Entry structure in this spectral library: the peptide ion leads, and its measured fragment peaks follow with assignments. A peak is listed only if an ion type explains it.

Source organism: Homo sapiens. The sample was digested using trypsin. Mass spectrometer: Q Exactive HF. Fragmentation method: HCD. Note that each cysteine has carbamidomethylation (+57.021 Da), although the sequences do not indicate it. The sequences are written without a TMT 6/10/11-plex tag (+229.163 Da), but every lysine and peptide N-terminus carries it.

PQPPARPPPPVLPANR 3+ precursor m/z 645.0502
112.087; 0.104 [R-NH3 immonium]
158.093; 0.063 [y1-NH3]
175.119; 0.207 [y1]
230.170; 1.000 [tag ion]
272.135; 0.064 [y2-NH3]
422.251; 0.078 [internal PPAR]
427.287; 0.124 [a2]
432.258; 0.116 [y8++]
438.767; 0.165 [b6++]
440.226; 0.083 [y4-NH3]
455.282; 0.439 [b2]
457.252; 0.152 [y4]
682.406; 0.110 [b11++]
731.421; 0.092 [y14-NH3++]
739.934; 0.161 [y14++]
766.458; 0.164 [y7]
846.483; 0.063 [y8-NH3]
859.499; 0.121 [b6-NH3]
863.510; 0.207 [y8]
960.564; 0.137 [y9]
1057.616; 0.417 [y10]
Estimated confidence: 0.99